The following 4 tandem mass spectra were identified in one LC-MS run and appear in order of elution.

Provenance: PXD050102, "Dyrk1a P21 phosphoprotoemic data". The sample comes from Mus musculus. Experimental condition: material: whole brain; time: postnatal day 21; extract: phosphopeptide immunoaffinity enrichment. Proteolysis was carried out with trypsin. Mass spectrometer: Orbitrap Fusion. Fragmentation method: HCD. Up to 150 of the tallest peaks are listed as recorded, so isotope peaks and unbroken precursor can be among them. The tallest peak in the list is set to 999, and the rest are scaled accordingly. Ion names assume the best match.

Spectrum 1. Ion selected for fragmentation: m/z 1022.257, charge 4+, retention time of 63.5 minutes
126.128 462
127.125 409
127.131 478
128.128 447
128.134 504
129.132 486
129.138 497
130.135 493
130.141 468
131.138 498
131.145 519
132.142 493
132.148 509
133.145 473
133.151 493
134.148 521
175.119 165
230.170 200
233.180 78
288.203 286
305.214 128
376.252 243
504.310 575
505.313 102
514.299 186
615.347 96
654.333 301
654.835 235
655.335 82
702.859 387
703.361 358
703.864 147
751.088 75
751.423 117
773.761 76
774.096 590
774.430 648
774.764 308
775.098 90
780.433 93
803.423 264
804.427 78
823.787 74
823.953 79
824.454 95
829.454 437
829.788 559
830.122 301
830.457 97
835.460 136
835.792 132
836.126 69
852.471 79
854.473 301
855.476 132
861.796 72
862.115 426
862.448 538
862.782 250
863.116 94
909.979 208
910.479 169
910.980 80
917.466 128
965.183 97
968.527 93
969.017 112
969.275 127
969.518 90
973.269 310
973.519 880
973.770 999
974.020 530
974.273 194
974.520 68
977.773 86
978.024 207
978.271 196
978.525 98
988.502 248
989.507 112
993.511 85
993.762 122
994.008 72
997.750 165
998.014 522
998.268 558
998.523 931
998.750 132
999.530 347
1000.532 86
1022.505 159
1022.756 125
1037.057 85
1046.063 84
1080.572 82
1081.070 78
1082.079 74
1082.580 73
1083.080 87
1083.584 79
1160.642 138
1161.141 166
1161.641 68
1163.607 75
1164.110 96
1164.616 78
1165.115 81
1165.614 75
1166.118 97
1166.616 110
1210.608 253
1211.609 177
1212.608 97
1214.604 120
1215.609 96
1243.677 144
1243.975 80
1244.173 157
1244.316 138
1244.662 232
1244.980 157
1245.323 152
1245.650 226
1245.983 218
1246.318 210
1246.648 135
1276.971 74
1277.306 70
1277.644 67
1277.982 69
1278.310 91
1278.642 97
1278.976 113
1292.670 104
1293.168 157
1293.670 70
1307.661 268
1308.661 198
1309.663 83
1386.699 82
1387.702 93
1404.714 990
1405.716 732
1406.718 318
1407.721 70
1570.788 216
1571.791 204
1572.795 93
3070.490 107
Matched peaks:
y1	175.119
y2	288.203
y4	514.299
y5	615.347
y8	854.473
y10	998.523
y12	1210.608
y13	1307.661
y13^2	654.333
y14	1404.714
y14^2	702.859
b1	376.252
b2	504.310
b5	803.423
b6	917.466
b7	988.502
b9	1214.604
b10^2	823.953
b11^2	852.471
b12^2	909.979
b13^3	751.088
y14-18	1386.699
y16-98	1570.788
b14-98^2	1160.642
b16-98^2	1292.670
b20-18	3070.490
tag ion	305.214
reporter	126.128
reporter	127.125
reporter	127.131
reporter	128.128
reporter	128.134
reporter	129.132
reporter	129.138
reporter	130.135
reporter	130.141
reporter	131.138
reporter	131.145
reporter	132.142
reporter	132.148
reporter	133.145
reporter	133.151
reporter	134.148
b2 iso1	505.313
y13^2 iso1	654.835
y13^2 iso2	655.335
y14^2 iso1	703.361
y14^2 iso2	703.864
b13^3 iso1	751.423
b5 iso1	804.427
b10^2 iso1	824.454
y8 iso1	855.476
b12^2 iso1	910.479
b12^2 iso2	910.980
b7 iso1	989.507
y10 iso1	999.530
y10 iso2	1000.532
b14-98^2 iso1	1161.141
b14-98^2 iso2	1161.641
y12 iso1	1211.609
y12 iso2	1212.608
b9 iso1	1215.609
b16-98^2 iso1	1293.168
b16-98^2 iso2	1293.670
y13 iso1	1308.661
y13 iso2	1309.663
y14-18 iso1	1387.702
y14 iso1	1405.716
y14 iso2	1406.718
y14 iso3	1407.721
y16-98 iso1	1571.791
y16-98 iso2	1572.795
Sequences that fit: {"[TMTpro]-AQPSDNAPEK[TMTpro]GN[Deamidated]K[TMTpro]S[Phospho]PS[Phospho]PPPDGSPAATPEIR": "90%"}
Modifications: a TMTpro tag on the N-terminus, a TMTpro tag on K10, deamidation on N12, a TMTpro tag on K13, phosphorylation on S14 and phosphorylation on S16
Bond coverage: 19 of 29
Species: Mus musculus
Neutral mass: 4084.999 Da
Order not fixed by the main ion series: P3-D5, P8-E9, S14-S16, P19-D20, G21-S22, P23-A25, P27-E28

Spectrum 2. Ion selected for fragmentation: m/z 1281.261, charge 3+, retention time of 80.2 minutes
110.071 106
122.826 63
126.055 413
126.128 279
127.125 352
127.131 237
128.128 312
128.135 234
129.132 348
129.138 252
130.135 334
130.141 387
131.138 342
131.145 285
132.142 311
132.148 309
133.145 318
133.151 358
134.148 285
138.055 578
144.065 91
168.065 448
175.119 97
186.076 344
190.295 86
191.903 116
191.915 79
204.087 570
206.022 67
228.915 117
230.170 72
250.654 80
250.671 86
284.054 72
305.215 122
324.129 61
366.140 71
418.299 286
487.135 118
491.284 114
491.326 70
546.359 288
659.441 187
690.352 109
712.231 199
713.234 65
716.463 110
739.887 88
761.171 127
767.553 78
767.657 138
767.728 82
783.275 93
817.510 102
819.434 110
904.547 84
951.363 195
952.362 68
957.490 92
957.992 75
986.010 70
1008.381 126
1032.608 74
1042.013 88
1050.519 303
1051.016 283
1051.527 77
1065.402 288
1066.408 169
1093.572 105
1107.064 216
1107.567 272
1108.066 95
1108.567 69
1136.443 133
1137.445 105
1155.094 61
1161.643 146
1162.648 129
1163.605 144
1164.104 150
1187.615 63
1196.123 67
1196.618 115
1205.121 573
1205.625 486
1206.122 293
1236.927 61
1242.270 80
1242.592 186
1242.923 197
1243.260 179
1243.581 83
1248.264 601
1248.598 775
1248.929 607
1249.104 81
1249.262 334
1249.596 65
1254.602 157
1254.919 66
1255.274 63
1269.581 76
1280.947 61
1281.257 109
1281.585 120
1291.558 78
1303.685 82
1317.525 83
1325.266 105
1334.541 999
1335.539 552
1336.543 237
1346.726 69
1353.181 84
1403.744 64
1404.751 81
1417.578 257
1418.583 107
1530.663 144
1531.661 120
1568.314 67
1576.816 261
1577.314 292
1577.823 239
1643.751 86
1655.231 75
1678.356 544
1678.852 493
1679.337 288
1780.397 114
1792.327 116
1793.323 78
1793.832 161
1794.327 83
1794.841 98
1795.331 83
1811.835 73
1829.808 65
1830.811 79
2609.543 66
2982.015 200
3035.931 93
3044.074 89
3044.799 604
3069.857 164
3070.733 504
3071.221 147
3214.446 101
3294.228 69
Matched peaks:
y1	175.119
y5	712.231
y6	783.275
y8	951.363
y9	1008.381
y10	1065.402
y11	1136.443
y13	1334.541
b1	418.299
b2	546.359
b3	659.441
b4	716.463
b5	817.510
b6	904.547
b7	1032.608
b8	1161.643
b10	1346.726
b11	1403.744
b16^2	957.490
b17^2	986.010
b18^2	1050.519
b19^2	1107.064
b20^2	1163.605
y13-17	1317.525
y14-98	1417.578
y15-98	1530.663
y16-98	1643.751
y18-98	1829.808
y26-98^2	1291.558
b18-17^2	1042.013
b20-17^2	1155.094
b21-98^2	1205.121
p-98^3	1248.264
int. HGE	324.129
imm. H	110.071
tag ion	305.215
reporter	126.128
reporter	127.125
reporter	127.131
reporter	128.128
reporter	128.135
reporter	129.132
reporter	129.138
reporter	130.135
reporter	130.141
reporter	131.138
reporter	131.145
reporter	132.142
reporter	132.148
reporter	133.145
reporter	133.151
reporter	134.148
y5 iso1	713.234
y8 iso1	952.362
b16^2 iso1	957.992
b18^2 iso1	1051.016
b18^2 iso2	1051.527
y10 iso1	1066.408
b19^2 iso1	1107.567
b19^2 iso2	1108.066
b19^2 iso3	1108.567
y11 iso1	1137.445
b8 iso1	1162.648
b20^2 iso1	1164.104
b21-98^2 iso1	1205.625
b21-98^2 iso2	1206.122
p-98^3 iso1	1248.598
p-98^3 iso2	1248.929
p-98^3 iso3	1249.262
y13 iso1	1335.539
y13 iso2	1336.543
b11 iso1	1404.751
y14-98 iso1	1418.583
y15-98 iso1	1531.661
y18-98 iso1	1830.811
Sequences that fit: {"[TMTpro]-LQLGTSQEGQGQTGSHGELLT[Phospho]PTAGGPAAGC[Carbamidomethyl]C[Carbamidomethyl]C[Carbamidomethyl]R with an M+1 precursor": "99%"}
Modifications: a TMTpro tag on the N-terminus, phosphorylation on T21, carbamidomethylation on C31, carbamidomethylation on C32 and carbamidomethylation on C33
Bond coverage: 23 of 33
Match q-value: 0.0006
Species: Mus musculus
Neutral mass: 3840.761 Da (M+1 peak)
Order not fixed by the main ion series: G9-Q10, Q12-H16, P22-T23, P27-A28, G30-C33

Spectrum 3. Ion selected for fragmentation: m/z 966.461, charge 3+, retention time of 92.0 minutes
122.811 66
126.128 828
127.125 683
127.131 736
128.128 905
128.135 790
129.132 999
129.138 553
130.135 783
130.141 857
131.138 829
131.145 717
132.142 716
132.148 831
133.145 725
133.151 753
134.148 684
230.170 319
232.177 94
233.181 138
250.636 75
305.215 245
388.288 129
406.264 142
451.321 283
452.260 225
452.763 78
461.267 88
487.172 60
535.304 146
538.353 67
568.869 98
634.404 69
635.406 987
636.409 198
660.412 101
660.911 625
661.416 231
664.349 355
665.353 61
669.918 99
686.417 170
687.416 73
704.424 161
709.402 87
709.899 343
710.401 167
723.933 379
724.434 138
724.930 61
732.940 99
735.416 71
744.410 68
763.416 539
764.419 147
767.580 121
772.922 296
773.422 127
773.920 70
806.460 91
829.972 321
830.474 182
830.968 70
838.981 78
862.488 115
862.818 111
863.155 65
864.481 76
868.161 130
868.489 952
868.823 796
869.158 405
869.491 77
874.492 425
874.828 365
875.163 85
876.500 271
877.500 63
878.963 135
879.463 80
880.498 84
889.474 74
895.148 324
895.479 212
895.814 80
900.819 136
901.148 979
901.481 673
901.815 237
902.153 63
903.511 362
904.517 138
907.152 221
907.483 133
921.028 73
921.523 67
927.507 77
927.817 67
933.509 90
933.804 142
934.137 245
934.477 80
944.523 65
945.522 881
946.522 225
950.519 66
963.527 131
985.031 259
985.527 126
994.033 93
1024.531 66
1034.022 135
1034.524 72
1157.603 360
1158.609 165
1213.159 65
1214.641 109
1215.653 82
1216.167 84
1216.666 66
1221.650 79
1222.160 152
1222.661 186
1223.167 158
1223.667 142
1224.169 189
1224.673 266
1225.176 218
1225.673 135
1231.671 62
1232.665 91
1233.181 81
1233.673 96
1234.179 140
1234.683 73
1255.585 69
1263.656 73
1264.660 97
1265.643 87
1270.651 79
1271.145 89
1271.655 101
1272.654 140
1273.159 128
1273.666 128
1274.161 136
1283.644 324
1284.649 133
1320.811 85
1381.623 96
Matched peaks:
y1	451.321
y2	538.353
y3	635.406
y7^2	709.899
b1	406.264
b2	535.304
b3	664.349
b4	763.416
b5	876.500
b8	1255.585
y4-98	704.424
y5-98^2	568.869
y7-98	1320.811
y7-98^2	660.911
y8-98^2	744.410
y9-98^2	772.922
y11-98^2	878.963
b6-98	945.522
b8-98	1157.603
b10-98	1381.623
p-98^3	933.804
tag ion	305.215
reporter	126.128
reporter	127.125
reporter	127.131
reporter	128.128
reporter	128.135
reporter	129.132
reporter	129.138
reporter	130.135
reporter	130.141
reporter	131.138
reporter	131.145
reporter	132.142
reporter	132.148
reporter	133.145
reporter	133.151
reporter	134.148
y3 iso1	636.409
y7-98^2 iso1	661.416
b3 iso1	665.353
y7^2 iso1	710.401
b4 iso1	764.419
y9-98^2 iso1	773.422
y9-98^2 iso2	773.920
b5 iso1	877.500
y11-98^2 iso1	879.463
p-98^3 iso1	934.137
p-98^3 iso2	934.477
b6-98 iso1	946.522
b8-98 iso1	1158.609
Sequences that fit: {"[TMTpro]-TEEVLS[Phospho]PDGS[Phospho]PSK[TMTpro]S[Phospho]PSK[TMTpro]": "98%"}
Modifications: a TMTpro tag on the N-terminus, phosphorylation on S6, phosphorylation on S10, a TMTpro tag on K13, phosphorylation on S14 and a TMTpro tag on K17
Bond coverage: 10 of 16
Species: Mus musculus
Neutral mass: 2896.361 Da
Order not fixed by the main ion series: S6-D8, G9-S10, P11-S14

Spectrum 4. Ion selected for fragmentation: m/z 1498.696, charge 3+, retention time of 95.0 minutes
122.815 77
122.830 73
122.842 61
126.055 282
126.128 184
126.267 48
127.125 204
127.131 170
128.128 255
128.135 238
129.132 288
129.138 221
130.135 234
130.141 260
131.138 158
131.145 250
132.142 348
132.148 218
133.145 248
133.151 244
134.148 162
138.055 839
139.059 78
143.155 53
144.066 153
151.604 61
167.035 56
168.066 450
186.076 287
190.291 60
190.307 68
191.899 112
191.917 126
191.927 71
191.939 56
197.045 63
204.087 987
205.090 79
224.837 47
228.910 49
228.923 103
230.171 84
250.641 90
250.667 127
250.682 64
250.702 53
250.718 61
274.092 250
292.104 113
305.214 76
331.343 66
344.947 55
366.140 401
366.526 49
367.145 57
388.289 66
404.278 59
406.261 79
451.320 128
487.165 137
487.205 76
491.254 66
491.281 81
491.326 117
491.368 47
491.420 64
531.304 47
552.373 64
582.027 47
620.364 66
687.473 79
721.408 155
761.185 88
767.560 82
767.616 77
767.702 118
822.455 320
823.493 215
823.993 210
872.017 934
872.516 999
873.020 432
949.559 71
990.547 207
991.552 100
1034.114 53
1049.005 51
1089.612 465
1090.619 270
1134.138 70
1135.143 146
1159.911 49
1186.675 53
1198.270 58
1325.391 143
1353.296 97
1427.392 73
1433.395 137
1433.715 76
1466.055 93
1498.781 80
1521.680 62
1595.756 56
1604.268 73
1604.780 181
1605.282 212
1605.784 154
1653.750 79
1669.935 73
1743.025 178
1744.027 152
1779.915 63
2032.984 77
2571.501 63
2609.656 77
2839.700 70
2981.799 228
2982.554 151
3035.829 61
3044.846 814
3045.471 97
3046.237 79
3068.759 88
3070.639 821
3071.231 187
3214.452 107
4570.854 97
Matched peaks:
y1	451.320
y2	552.373
y8^2	620.364
y12^2	823.493
y13	1743.025
y13^2	872.017
y26^2	1653.750
b1	406.261
b4	721.408
b5	822.455
b7	990.547
b8	1089.612
b9	1186.675
tag ion	305.214
reporter	126.128
reporter	127.125
reporter	127.131
reporter	128.128
reporter	128.135
reporter	129.132
reporter	129.138
reporter	130.135
reporter	130.141
reporter	131.138
reporter	131.145
reporter	132.142
reporter	132.148
reporter	133.145
reporter	133.151
reporter	134.148
y12^2 iso1	823.993
y13^2 iso1	872.516
y13^2 iso2	873.020
b7 iso1	991.552
b8 iso1	1090.619
y13 iso1	1744.027
Sequences that fit: {"[TMTpro]-TVSETPAVPPVS[Phospho]EDEDDDDDAT[Phospho]PPPVIAPRPEHTK[TMTpro] with an M+2 precursor": "90%"}
Modifications: a TMTpro tag on the N-terminus, phosphorylation on S12, phosphorylation on T22 and a TMTpro tag on K35
Bond coverage: 11 of 34
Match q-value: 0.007
Species: Mus musculus
Neutral mass: 4493.066 Da (M+2 peak)
Order not fixed by the main ion series: V2-E4, P6-A7, P10-T22, P24-I27, A28-H33